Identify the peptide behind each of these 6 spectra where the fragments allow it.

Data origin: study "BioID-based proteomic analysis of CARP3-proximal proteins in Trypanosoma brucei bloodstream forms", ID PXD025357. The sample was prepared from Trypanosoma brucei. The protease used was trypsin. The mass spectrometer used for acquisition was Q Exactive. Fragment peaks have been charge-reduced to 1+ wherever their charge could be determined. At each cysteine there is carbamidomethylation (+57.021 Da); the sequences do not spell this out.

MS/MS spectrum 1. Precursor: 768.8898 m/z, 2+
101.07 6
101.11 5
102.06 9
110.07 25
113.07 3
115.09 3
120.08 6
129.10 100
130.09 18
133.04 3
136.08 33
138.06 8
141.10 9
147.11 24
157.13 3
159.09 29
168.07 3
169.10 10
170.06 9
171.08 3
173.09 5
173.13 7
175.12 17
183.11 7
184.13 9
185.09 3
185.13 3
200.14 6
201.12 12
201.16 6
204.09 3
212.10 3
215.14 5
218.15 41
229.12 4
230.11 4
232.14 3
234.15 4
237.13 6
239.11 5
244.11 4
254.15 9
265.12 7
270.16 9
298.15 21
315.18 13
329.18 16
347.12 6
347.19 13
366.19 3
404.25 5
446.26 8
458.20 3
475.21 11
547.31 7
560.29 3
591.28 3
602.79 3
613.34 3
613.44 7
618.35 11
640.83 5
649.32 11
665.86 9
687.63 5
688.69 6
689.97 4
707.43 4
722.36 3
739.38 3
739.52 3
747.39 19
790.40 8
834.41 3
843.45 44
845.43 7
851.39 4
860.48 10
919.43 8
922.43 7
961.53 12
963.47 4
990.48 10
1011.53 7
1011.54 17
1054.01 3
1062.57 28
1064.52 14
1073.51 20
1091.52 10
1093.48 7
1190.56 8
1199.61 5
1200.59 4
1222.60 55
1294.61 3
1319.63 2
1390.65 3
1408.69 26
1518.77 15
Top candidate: KWCTTIEATVEAK
Reliability: 99%
Mods: only the fixed ones | Formula: C67H109N17O22S | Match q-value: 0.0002 | Precursor neutral mass: 1535.765 Da
Matched peaks: 147.11 = y1 +K; 218.15 = y2 +A; 347.19 = y3 +E; 446.26 = y4 +V; 547.31 = y5 +T; 618.35 = y6 +A; 747.39 = y7 +E; 860.48 = y8 +I; 961.53 = y9 +T; 1062.57 = y10 +T; 1222.60 = y11 +C; 1408.69 = y12 +W; 315.18 = b2 +KW; 475.21 = b3 +C; 790.40 = b6 +TTI; 919.43 = b7 +E; 990.48 = b8 +A; 1091.52 = b9 +T; 1319.63 = b11 +VE; 1390.65 = b12 +A; 129.10 = y1-H2O; 130.09 = y1-NH3; 200.14 = y2-H2O; 201.12 = y2-NH3; 329.18 = y3-H2O; 843.45 = y8-NH3; 298.15 = b2-NH3; 1073.51 = b9-H2O; 101.11 = a1; 173.09 = internal-AT; 215.14 = internal-TI; 229.12 = internal-VE; 347.12 = internal-WC; 102.06 = E immonium; 133.04 = C(cam) immonium; 159.09 = W immonium

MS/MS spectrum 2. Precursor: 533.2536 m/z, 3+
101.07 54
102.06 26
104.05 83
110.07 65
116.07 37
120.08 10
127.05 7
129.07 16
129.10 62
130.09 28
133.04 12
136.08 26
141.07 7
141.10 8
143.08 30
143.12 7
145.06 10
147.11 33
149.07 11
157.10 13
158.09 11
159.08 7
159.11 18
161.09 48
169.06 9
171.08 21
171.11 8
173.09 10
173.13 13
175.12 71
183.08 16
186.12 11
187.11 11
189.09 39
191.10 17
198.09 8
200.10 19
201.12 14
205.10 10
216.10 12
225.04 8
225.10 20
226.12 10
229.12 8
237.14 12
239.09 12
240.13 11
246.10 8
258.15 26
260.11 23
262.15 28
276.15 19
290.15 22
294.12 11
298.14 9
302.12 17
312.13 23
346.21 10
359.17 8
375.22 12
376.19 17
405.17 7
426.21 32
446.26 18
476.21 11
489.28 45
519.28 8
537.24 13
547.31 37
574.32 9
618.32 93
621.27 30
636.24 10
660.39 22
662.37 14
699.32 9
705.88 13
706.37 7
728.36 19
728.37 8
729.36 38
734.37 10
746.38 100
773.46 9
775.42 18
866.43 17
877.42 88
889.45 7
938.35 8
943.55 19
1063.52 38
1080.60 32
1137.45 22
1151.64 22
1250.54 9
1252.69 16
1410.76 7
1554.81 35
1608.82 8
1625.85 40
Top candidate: HSSPQGDNDLTAVEK
Reliability: 99%
Mods: none | Formula: C65H104N20O27 | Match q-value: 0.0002 | Precursor neutral mass: 1596.739 Da
Matched peaks: 147.11 = y1 +K; 276.15 = y2 +E; 375.22 = y3 +V; 446.26 = y4 +A; 547.31 = y5 +T; 660.39 = y6 +L; 775.42 = y7 +D; 889.45 = y8 +N; 225.10 = b2 +HS; 312.13 = b3 +S; 537.24 = b5 +PQ; 938.35 = b9; 129.10 = y1-H2O; 130.09 = y1-NH3; 258.15 = y2-H2O; 294.12 = b3-H2O; 101.07 = Q immonium; 102.06 = E immonium; 110.07 = H immonium

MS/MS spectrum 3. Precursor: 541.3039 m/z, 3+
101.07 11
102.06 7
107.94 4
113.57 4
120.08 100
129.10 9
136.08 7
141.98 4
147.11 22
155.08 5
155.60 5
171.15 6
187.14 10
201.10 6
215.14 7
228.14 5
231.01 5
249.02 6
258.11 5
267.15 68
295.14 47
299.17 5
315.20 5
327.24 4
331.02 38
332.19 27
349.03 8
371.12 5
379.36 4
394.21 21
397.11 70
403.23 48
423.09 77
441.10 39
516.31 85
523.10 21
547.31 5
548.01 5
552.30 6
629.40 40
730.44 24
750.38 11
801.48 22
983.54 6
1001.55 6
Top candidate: FFVVQEAATLLANAK
Reliability: 99%
Mods: none | Formula: C76H120N18O21 | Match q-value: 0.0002 | Precursor neutral mass: 1620.890 Da
Matched peaks: 147.11 = y1 +K; 332.19 = y3 +NA; 403.23 = y4 +A; 516.31 = y5 +L; 629.40 = y6 +L; 315.20 = y6++; 730.44 = y7 +T; 801.48 = y8 +A; 1001.55 = y10 +EA; 295.14 = b2 +FF; 394.21 = b3 +V; 750.38 = b6 +VQE; 129.10 = y1-H2O; 983.54 = y10-H2O; 267.15 = a2; 187.14 = internal-TL-CO; 215.14 = internal-TL; 228.14 = internal-VQ; 258.11 = internal-QE; 299.17 = internal-LAN; 101.07 = Q immonium; 102.06 = E immonium; 120.08 = F immonium

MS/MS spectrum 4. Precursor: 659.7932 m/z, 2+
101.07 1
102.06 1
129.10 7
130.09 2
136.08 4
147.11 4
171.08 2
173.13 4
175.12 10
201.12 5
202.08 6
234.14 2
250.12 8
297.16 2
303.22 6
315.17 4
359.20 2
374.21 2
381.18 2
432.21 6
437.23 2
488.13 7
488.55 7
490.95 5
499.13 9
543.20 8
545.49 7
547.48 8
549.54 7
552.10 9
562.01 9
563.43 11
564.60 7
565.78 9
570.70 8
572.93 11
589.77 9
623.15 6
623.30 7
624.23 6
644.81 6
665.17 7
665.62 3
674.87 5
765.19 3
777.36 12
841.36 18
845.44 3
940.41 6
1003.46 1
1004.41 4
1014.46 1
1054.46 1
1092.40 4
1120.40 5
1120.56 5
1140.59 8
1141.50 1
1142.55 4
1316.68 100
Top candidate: ISNYGM[Oxidation]QQM[Oxidation]SK
Reliability: 90%
Mods: oxidation on M6 and oxidation on M9 | Formula: C53H87N15O20S2 | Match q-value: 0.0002 | Precursor neutral mass: 1317.572 Da
Matched peaks: 147.11 = y1 +K; 234.14 = y2 +S; 381.18 = y3 +M[Oxidation]; 841.36 = y7; 1004.41 = y8 +Y; 201.12 = b2 +IS; 315.17 = b3 +N; 129.10 = y1-H2O; 130.09 = y1-NH3; 777.36 = y7-CH4SO; 940.41 = y8-CH4SO; 1054.46 = y9-CH4SO; 1141.50 = y10-CH4SO; 297.16 = b3-H2O; 173.13 = a2; 101.07 = Q immonium; 136.08 = Y immonium

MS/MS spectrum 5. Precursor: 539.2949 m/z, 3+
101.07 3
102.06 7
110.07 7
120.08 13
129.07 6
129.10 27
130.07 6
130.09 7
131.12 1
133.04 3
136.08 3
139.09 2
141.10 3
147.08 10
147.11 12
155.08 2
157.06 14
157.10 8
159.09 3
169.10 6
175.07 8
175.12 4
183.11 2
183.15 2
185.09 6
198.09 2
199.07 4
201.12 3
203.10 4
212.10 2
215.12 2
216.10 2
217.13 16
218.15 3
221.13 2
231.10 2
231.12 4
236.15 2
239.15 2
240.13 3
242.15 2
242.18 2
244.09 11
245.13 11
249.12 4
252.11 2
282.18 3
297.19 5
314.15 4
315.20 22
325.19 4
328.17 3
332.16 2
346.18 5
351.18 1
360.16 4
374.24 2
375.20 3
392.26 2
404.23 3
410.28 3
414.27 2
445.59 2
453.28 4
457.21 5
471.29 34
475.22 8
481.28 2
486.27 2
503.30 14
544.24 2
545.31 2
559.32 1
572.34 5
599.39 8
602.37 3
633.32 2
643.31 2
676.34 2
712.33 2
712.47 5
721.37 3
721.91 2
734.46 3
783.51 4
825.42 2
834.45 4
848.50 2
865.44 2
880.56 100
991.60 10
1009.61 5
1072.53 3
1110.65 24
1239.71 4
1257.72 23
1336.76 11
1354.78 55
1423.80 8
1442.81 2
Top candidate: SSSPFTEPALKPGGIK
Reliability: 99%
Mods: none | Formula: C73H118N18O23 | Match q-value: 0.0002 | Precursor neutral mass: 1614.863 Da
Matched peaks: 147.11 = y1 +K; 374.24 = y4 +GGI; 471.29 = y5 +P; 236.15 = y5++; 599.39 = y6 +K; 712.47 = y7 +L; 783.51 = y8 +A; 392.26 = y8++; 880.56 = y9 +P; 1009.61 = y10 +E; 1110.65 = y11 +T; 1257.72 = y12 +F; 1354.78 = y13 +P; 481.28 = y14+++ +S; 175.07 = b2 +SS; 129.10 = y1-H2O; 130.09 = y1-NH3; 242.18 = y2-H2O; 991.60 = y10-H2O; 1239.71 = y12-H2O; 1336.76 = y13-H2O; 1423.80 = y14-H2O; 157.06 = b2-H2O; 244.09 = b3-H2O; 147.08 = a2; 141.10 = internal-PA-CO; 155.08 = internal-PG; 157.10 = internal-SP-CO; 169.10 = internal-PA; 185.09 = internal-SP; 203.10 = internal-TE-CO; 212.10 = internal-PGG; 217.13 = internal-PF-CO; 221.13 = internal-FT-CO; 231.10 = internal-TE; 245.13 = internal-PF; 249.12 = internal-FT; 282.18 = internal-PAL; 314.15 = internal-SPF-H2O; 325.19 = internal-PGGI; 328.17 = internal-PFT-H2O; 332.16 = internal-SPF; 346.18 = internal-PFT; 410.28 = internal-PALK; 475.22 = internal-PFTE; 643.31 = internal-PFTEPA; 102.06 = E immonium; 120.08 = F immonium

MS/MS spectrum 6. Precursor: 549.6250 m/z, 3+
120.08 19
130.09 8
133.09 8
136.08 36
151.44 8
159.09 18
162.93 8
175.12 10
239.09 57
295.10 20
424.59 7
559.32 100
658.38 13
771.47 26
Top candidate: LDM[Oxidation]QQLMLVAEALR
Reliability: 45%
Other candidates: LDMQQLM[Oxidation]LVAEALR, 45%
Precursor neutral mass: 1645.853 Da
Matched peaks (best match): 175.12 = y1 +R; 559.32 = y5; 658.38 = y6 +V; 771.47 = y7 +L